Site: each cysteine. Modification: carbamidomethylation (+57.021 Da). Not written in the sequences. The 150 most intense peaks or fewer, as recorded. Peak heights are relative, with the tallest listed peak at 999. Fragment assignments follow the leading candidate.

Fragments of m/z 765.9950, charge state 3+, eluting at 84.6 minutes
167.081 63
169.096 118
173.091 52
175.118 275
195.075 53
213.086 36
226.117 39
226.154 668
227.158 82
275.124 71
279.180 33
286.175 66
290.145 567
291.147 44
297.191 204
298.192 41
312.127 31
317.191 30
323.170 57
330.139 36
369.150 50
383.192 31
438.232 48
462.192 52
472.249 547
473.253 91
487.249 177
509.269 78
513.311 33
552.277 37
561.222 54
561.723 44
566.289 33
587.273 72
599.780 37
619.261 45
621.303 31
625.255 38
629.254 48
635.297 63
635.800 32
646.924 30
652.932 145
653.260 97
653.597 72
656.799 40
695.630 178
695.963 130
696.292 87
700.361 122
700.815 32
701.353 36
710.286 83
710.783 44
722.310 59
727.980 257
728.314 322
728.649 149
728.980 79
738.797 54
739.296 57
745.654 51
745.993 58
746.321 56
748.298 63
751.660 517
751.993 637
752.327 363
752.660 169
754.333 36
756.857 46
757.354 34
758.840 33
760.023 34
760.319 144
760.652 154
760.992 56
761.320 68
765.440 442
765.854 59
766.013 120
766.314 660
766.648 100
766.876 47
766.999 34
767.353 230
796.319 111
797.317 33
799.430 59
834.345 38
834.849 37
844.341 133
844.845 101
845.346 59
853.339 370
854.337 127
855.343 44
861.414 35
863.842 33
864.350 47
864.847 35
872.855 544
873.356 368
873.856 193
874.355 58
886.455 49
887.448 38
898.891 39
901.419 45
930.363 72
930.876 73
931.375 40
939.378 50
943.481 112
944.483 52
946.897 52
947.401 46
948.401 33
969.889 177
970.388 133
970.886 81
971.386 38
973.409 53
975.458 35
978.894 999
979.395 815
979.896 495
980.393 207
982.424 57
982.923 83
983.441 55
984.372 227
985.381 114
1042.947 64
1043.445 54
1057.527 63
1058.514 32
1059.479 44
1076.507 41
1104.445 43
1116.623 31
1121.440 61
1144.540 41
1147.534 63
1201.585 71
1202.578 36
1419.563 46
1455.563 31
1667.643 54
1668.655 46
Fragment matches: 175.12 y1, 290.15 y2, 462.19 y4, 625.26 y5, 739.30 y6, 796.32 y7, 853.34 y8, 984.37 y9, 1121.44 y10, 561.22 y10^2, 1419.56 y14, 710.29 y14^2, 738.80 y15^2, 844.34 y18^2, 872.86 y19^2, 930.36 y20^2, 978.89 y21^2, 652.93 y21^3, 1042.95 y22^2, 695.63 y22^3, 727.98 y23^3, 552.28 b5, 656.80 b15^2, 863.84 y19-H2O^2, 969.89 y21-H2O^2, 323.17 b3-NH3, 760.32 parent-NH3^3, 213.09 int PD, 226.15 int PK, 438.23 int PKPD, 227.16 int PK M+1, 291.15 y2 M+1, 561.72 y10^2 M+1, 653.26 y21^3 M+1, 653.60 y21^3 M+2, 695.96 y22^3 M+1, 696.29 y22^3 M+2, 710.78 y14^2 M+1, 728.31 y23^3 M+1, 728.65 y23^3 M+2, 728.98 y23^3 M+3, 760.65 parent-NH3^3 M+1, 760.99 parent-NH3^3 M+2, 797.32 y7 M+1, 844.85 y18^2 M+1, 845.35 y18^2 M+2, 854.34 y8 M+1, 855.34 y8 M+2, 864.35 y19-H2O^2 M+1, 864.85 y19-H2O^2 M+2, 873.36 y19^2 M+1, 873.86 y19^2 M+2, 874.36 y19^2 M+3, 970.39 y21-H2O^2 M+1, 970.89 y21-H2O^2 M+2, 971.39 y21-H2O^2 M+3, 979.40 y21^2 M+1, 979.90 y21^2 M+2, 980.39 y21^2 M+3, 985.38 y9 M+1, 1043.45 y22^2 M+1
Proposed sequence: [+43.0058]-APKPDGPGGGPGGSHMGGNYGDDR - high, 99%
PTMs: carbamylation on the N-terminus; Molecular formula: C93H138N32O35S; Calculated mass: 2294.9723 Da; Error: -4.0 ppm; Intensity explained: 55%; Bonds covered: 17 of 23; From protein: RNA-binding protein FUS (FUS, P35637); Protein positions: 449-472; Neutral mass: 2294.963 Da; Order not fixed by the main ion series: P7-G9, P11-S14, G21-D22

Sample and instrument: Sample: Homo sapiens. Fragmented by HCD.